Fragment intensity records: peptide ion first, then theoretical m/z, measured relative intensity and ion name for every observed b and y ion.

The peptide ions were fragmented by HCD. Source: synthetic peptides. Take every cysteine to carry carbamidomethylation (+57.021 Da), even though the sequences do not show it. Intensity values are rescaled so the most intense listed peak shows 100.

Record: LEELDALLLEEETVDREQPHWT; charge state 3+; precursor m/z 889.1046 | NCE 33
243.134;100.0 [b2]
306.145;10.4 [y2]
372.177;43.9 [b3]
443.204;10.2 [y3]
485.261;9.5 [b4]
540.257;31.1 [y4]
671.325;7.6 [b6]
763.847;8.0 [y12++]
884.910;11.7 [y14++]
941.453;12.8 [y15++]
953.459;7.9 [y7]
1068.486;9.5 [y8]
1091.027;9.2 [y18++]
1167.554;9.0 [y9]
1212.090;9.4 [y20++]
1268.602;16.0 [y10]
1397.644;9.4 [y11]
1655.730;14.2 [y13]

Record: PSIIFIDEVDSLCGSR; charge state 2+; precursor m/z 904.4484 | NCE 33
175.119;16.8 [y1]
185.092;59.5 [b2]
298.176;88.9 [b3]
319.172;7.4 [y3]
411.260;31.3 [b4]
479.203;9.7 [y4]
558.329;17.0 [b5]
592.287;4.6 [y5]
671.413;2.0 [b6]
679.319;56.2 [y6]
786.440;1.4 [b7]
794.346;24.7 [y7]
893.415;22.0 [y8]
915.482;2.0 [b8]
1022.457;45.1 [y9]
1137.484;90.2 [y10]
1250.568;66.7 [y11]
1397.637;100.0 [y12]
1510.721;34.9 [y13]
1623.805;4.8 [y14]
1710.837;3.7 [y15]

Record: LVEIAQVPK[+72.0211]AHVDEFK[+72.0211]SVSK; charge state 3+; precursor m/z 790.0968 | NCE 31
147.113;6.2 [y1]
213.160;66.9 [b2]
234.145;15.8 [y2]
333.213;4.1 [y3]
342.202;56.7 [b3]
420.245;10.8 [y4]
455.286;8.6 [b4]
526.324;4.1 [b5]
620.361;5.4 [y5]
624.317;4.5 [y10++]
654.382;2.8 [b6]
659.836;2.0 [y11++]
753.451;2.3 [b7]
759.894;5.6 [y12++]
767.430;2.9 [y6]
808.420;100.0 [y13++]
850.503;0.3 [b8]
857.954;26.5 [y14++]
896.472;4.9 [y7]
921.983;4.9 [y15++]
957.502;23.1 [y16++]
1011.499;8.8 [y8]
1014.044;10.4 [y17++]
1078.565;5.7 [y18++]
1110.568;8.9 [y9]
1111.589;3.3 [b19++]
1247.627;9.8 [y10]
1318.664;6.8 [y11]
1518.780;1.3 [y12]
1615.833;21.4 [y13]
1714.901;0.2 [y14]

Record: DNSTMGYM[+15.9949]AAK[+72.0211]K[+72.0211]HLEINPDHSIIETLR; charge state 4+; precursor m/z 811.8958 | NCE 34
175.119;62.3 [y1]
230.077;100.0 [b2]
317.109;18.2 [b3]
389.251;23.7 [y3]
418.157;7.6 [b4]
484.780;41.9 [y8++]
518.293;18.9 [y4]
542.293;7.4 [y9++]
590.820;47.3 [y10++]
631.377;46.5 [y5]
647.841;20.5 [y11++]
729.730;8.8 [y17+++]
744.461;47.8 [y6]
753.409;6.3 [y18+++]
768.904;8.2 [y13++]
777.089;7.0 [y19+++]
825.446;18.8 [y14++]
826.100;12.5 [y20+++]
831.493;90.2 [y7]
880.455;11.2 [y21+++]
893.976;55.6 [y15++]
899.462;24.2 [y22+++]
943.142;10.9 [y23+++]
968.552;82.5 [y8]
994.034;39.8 [y16++]
1081.498;12.4 [b18++]
1083.579;17.1 [y9]
1094.092;24.2 [y17++]
1129.611;34.9 [y18++]
1165.129;46.0 [y19++]
1180.632;77.5 [y10]
1238.647;11.7 [y20++]
1294.675;34.3 [y11]
1407.759;14.2 [y12]
1536.802;20.8 [y13]
1649.886;11.4 [y14]

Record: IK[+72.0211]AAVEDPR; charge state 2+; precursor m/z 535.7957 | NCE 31
175.119;10.1 [y1]
272.172;100.0 [y2]
314.207;21.9 [b2]
379.196;0.2 [y7++]
385.245;13.1 [b3]
387.199;1.7 [y3]
456.282;7.3 [b4]
479.254;1.2 [y8++]
516.241;1.7 [y4]
555.350;1.7 [b5]
615.310;4.8 [y5]
684.393;0.4 [b6]
686.347;11.0 [y6]
757.384;32.6 [y7]
799.420;1.1 [b7]
957.500;3.6 [y8]

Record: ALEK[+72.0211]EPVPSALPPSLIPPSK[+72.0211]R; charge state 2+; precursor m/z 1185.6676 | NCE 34
175.119;37.5 [y1]
514.287;18.0 [b4]
582.343;9.1 [y10++]
643.330;13.8 [b5]
656.373;81.2 [y5]
740.383;9.4 [b6]
839.451;7.6 [b7]
1163.678;100.0 [y10]
1276.762;11.0 [y11]
1531.884;67.8 [y14]
1728.005;29.1 [y16]

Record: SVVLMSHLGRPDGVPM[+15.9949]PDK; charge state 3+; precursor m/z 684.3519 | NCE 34
147.113;35.0 [y1]
187.108;100.0 [b2]
262.140;14.6 [y2]
286.176;72.2 [b3]
302.144;13.6 [y5++]
359.193;89.1 [y3]
399.260;12.2 [b4]
592.790;4.3 [y11++]
603.281;23.5 [y5]
649.332;11.7 [y12++]
717.862;8.8 [y13++]
724.888;5.9 [b14++]
754.392;8.5 [b7]
759.371;6.4 [y7]
761.378;27.9 [y14++]
826.898;34.8 [y15++]
846.932;6.3 [b16++]
883.440;21.7 [y16++]
932.974;24.5 [y17++]
971.450;7.9 [y9]

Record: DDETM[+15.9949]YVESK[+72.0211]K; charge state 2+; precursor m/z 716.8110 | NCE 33
147.113;32.5 [y1]
231.061;61.7 [b2]
347.229;36.5 [y2]
360.104;25.7 [b3]
434.261;65.9 [y3]
461.151;14.0 [b4]
537.263;3.9 [y8++]
563.304;79.1 [y4]
608.187;8.2 [b5]
662.372;70.0 [y5]
825.435;100.0 [y6]
870.319;2.9 [b7]
972.471;37.5 [y7]
1073.518;29.3 [y8]
1202.561;3.8 [y9]

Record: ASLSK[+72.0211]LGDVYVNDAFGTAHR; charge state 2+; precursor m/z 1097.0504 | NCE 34
159.076;9.4 [b2]
175.119;46.7 [y1]
272.160;8.2 [b3]
312.178;14.7 [y2]
359.193;21.7 [b4]
541.284;27.2 [y5]
559.309;16.7 [b5]
672.393;5.4 [b6]
675.333;10.7 [y12++]
688.353;11.3 [y6]
759.390;92.7 [y7]
844.441;5.2 [b8]
874.417;100.0 [y8]

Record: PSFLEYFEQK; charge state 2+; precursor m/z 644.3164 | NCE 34
147.113;19.2 [y1]
185.092;100.0 [b2]
275.171;41.6 [y2]
332.160;54.7 [b3]
404.214;25.8 [y3]
445.245;15.6 [b4]
551.282;59.6 [y4]
552.274;10.1 [y8++]
574.287;20.4 [b5]
714.346;67.3 [y5]
737.350;12.2 [b6]
843.388;70.9 [y6]
956.472;69.0 [y7]
1103.541;71.5 [y8]
1190.573;82.7 [y9]

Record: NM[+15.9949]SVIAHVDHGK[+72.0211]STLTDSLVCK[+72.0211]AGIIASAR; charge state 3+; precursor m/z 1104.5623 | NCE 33
175.119;66.7 [y1]
262.086;48.6 [b2]
333.188;21.7 [y3]
404.225;40.6 [y4]
448.186;30.2 [b4]
517.309;78.3 [y5]
687.415;80.6 [y7]
758.452;100.0 [y8]
958.568;55.8 [y9]
983.461;40.9 [b9]

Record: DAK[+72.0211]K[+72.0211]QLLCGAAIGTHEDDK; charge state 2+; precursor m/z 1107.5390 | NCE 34
147.113;9.5 [y1]
387.187;100.0 [b3]
587.304;31.1 [b4]
643.268;30.4 [y5]
715.362;15.4 [b5]
801.337;77.5 [y7]
828.446;22.9 [b6]
914.421;30.9 [y8]
985.458;32.0 [y9]
1113.517;41.9 [y11]

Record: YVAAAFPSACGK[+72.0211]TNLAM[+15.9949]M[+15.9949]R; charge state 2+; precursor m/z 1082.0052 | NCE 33
175.119;67.3 [y1]
263.139;75.4 [b2]
334.176;100.0 [b3]
405.213;51.2 [b4]
476.250;34.8 [b5]

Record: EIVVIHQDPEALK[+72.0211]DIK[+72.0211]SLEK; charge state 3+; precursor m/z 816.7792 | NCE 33
147.113;23.6 [y1]
243.134;37.2 [b2]
276.155;19.6 [y2]
342.202;19.4 [b3]
389.239;11.9 [y3]
441.271;7.4 [b4]
476.271;52.9 [y4]
516.280;6.2 [b9++]
552.811;12.1 [y8++]
554.355;3.6 [b5]
580.801;5.2 [b10++]
616.320;5.4 [b11++]
676.388;50.6 [y5]
691.414;7.8 [b6]
757.919;5.6 [y12++]
789.472;35.3 [y6]
819.472;8.8 [b7]
904.499;100.0 [y7]
934.499;34.5 [b8]
947.991;7.1 [y15++]
1004.534;3.4 [y16++]
1030.549;6.4 [b17++]
1031.552;4.5 [b9]
1054.068;4.1 [y17++]
1103.602;12.0 [y18++]
1104.615;68.7 [y8]
1160.595;15.0 [b10]
1217.699;23.5 [y9]
1231.632;31.8 [b11]
1288.736;15.0 [y10]
1344.716;22.6 [b12]
1514.831;9.5 [y12]
1629.858;3.3 [y13]
1659.859;2.4 [b14]
1772.943;3.3 [b15]